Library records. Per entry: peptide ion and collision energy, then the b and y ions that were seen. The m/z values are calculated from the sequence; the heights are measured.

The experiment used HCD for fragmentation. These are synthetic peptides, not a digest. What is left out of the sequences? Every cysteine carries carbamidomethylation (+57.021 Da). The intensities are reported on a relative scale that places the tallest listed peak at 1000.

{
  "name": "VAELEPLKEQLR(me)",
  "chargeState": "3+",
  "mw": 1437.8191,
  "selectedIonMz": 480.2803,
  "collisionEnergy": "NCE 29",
  "x": [171.113, 189.135, 300.155, 302.219, 344.211, 400.753, 430.277, 440.761, 449.279, 513.801, 559.320, 570.343, 625.853, 634.864, 670.383, 687.415, 800.499, 880.514, 897.552, 1026.594, 1139.678],
  "height": [240, 40, 40, 20, 40, 20, 40, 10, 690, 110, 120, 220, 280, 650, 1000, 130, 40, 10, 440, 60, 20],
  "annotation": ["b2", "y1", "b3", "y2", "y5++", "y6++", "y3", "b8++", "y7++", "y8++", "y4", "y9++", "b11++", "y10++", "y11++", "y5", "y6", "b8", "y7", "y8", "y9"]
}

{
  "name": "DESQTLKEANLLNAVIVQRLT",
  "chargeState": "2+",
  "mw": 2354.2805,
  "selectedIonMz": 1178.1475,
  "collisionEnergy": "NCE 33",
  "x": [245.077, 332.109, 389.251, 460.167, 517.309, 561.215, 616.378, 674.299, 729.462, 764.386, 777.454, 802.394, 828.530, 841.502, 898.044, 899.567, 931.437, 948.568, 1002.474, 1013.610, 1056.113, 1062.076, 1116.517, 1118.618, 1120.634, 1126.694, 1229.601, 1239.778, 1342.685, 1353.821, 1424.858, 1456.728, 1553.901, 1681.996],
  "height": [170, 130, 280, 170, 730, 550, 1000, 330, 910, 90, 70, 80, 370, 390, 290, 380, 560, 230, 350, 840, 460, 200, 80, 360, 560, 890, 100, 320, 110, 540, 670, 80, 360, 70],
  "annotation": ["b2", "b3", "y3", "b4", "y4", "b5", "y5", "b6", "y6", "b14++", "y14++", "b7", "y7", "y15++", "y16++", "y8", "b8", "y17++", "b9", "y9", "y19++", "b19++", "b10", "b20++", "y20++", "y10", "b11", "y11", "b12", "y12", "y13", "b13", "y14", "y15"]
}

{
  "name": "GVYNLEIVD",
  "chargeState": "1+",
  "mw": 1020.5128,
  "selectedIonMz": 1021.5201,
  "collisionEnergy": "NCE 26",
  "x": [320.160, 434.203, 475.240, 547.287, 588.324, 676.330, 789.414, 888.483],
  "height": [110, 180, 120, 650, 110, 940, 1000, 490],
  "annotation": ["b3", "b4", "y4", "b5", "y5", "b6", "b7", "b8"]
}

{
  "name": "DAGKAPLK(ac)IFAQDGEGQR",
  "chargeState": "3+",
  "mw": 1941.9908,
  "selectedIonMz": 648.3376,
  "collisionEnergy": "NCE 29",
  "x": [175.119, 187.071, 244.093, 303.178, 360.199, 372.188, 395.178, 412.237, 430.696, 443.225, 468.779, 489.242, 504.231, 540.278, 542.313, 546.263, 560.773, 577.832, 653.362, 661.290, 750.894, 786.412, 789.349, 823.467, 860.386, 878.971, 936.551, 1007.454, 1083.620, 1120.538, 1154.657],
  "height": [100, 150, 60, 20, 240, 80, 70, 870, 70, 200, 250, 50, 90, 10, 120, 640, 10, 10, 160, 680, 40, 40, 860, 770, 1000, 90, 560, 930, 80, 310, 60],
  "annotation": ["y1", "b2", "b3", "y2", "y3", "b4", "y7++", "b8++", "y8++", "b5", "b9++", "y4", "y9++", "b6", "b10++", "y5", "y10++", "b11++", "b7", "y6", "y13++", "y14++", "y7", "b8", "y8", "y16++", "b9", "y9", "b10", "y10", "b11"]
}

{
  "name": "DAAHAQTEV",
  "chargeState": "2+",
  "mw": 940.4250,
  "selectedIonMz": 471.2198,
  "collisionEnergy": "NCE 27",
  "x": [118.086, 187.071, 247.129, 297.635, 348.159, 395.167, 412.680, 466.204, 594.263, 695.311, 755.368, 824.353],
  "height": [680, 170, 70, 30, 120, 270, 80, 310, 710, 790, 50, 1000],
  "annotation": ["y1", "b2", "y2", "b6++", "b7++", "b4", "b8++", "b5", "b6", "b7", "y7", "b8"]
}

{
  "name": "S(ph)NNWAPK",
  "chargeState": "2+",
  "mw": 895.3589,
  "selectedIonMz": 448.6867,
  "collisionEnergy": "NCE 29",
  "x": [147.113, 244.166, 315.203, 501.282, 615.325, 729.368],
  "height": [340, 1000, 320, 340, 210, 50],
  "annotation": ["y1", "y2", "y3", "y4", "y5", "y6"]
}

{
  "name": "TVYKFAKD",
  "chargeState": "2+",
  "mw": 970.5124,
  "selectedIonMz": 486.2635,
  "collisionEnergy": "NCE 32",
  "x": [134.045, 201.123, 262.140, 304.674, 333.177, 364.187, 386.205, 435.740, 480.245, 492.282, 608.340, 710.387, 771.404, 870.472],
  "height": [80, 670, 400, 30, 280, 30, 200, 110, 640, 20, 390, 40, 1000, 50],
  "annotation": ["y1", "b2", "y2", "y5++", "y3", "b3", "y6++", "y7++", "y4", "b4", "y5", "b6", "y6", "y7"]
}

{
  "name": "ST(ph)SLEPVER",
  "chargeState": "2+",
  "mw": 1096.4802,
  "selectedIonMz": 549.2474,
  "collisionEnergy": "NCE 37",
  "x": [175.119, 250.645, 269.053, 304.162, 403.230, 500.283, 629.325, 742.409, 829.441],
  "height": [130, 50, 20, 40, 30, 1000, 370, 210, 140],
  "annotation": ["y1", "y4++", "b2", "y2", "y3", "y4", "y5", "y6", "y7"]
}

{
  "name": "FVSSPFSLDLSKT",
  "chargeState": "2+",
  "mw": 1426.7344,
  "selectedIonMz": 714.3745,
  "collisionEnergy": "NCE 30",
  "x": [120.066, 247.144, 248.160, 334.176, 335.193, 421.208, 448.277, 504.274, 547.790, 563.304, 591.306, 676.388, 763.420, 910.488, 1007.541, 1094.573, 1181.605, 1280.673],
  "height": [20, 810, 70, 190, 90, 40, 110, 340, 60, 140, 10, 70, 160, 90, 700, 190, 1000, 50],
  "annotation": ["y1", "b2", "y2", "b3", "y3", "b4", "y4", "y9++", "y10++", "y5", "y11++", "y6", "y7", "y8", "y9", "y10", "y11", "y12"]
}

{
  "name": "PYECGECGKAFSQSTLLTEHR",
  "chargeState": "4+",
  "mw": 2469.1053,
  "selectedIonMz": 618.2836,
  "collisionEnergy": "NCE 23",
  "x": [156.593, 175.119, 261.123, 271.638, 312.178, 328.180, 384.722, 390.166, 435.246, 441.220, 478.762, 542.268, 550.197, 576.726, 578.958, 586.307, 640.979, 650.260, 655.352, 659.841, 693.776, 694.323, 695.360, 736.261, 737.337, 757.806, 768.436, 787.918, 791.691, 801.322, 851.845, 867.933, 869.484, 896.291, 908.387, 956.516, 960.965],
  "height": [30, 100, 190, 90, 150, 220, 180, 130, 100, 170, 80, 1000, 30, 60, 70, 80, 60, 50, 940, 50, 70, 240, 110, 120, 480, 120, 380, 30, 320, 120, 240, 40, 100, 30, 110, 70, 40],
  "annotation": ["y2++", "y1", "b2", "y4++", "y2", "y5++", "y6++", "b3", "y7++", "y3", "y8++", "y4", "b4", "b10++", "y15+++", "y10++", "y17+++", "b11++", "y5", "y11++", "b12++", "y18+++", "y12++", "b6", "y19+++", "b13++", "y6", "y14++", "y20+++", "b14++", "b15++", "y15++", "y7", "b7", "b16++", "y8", "y17++"]
}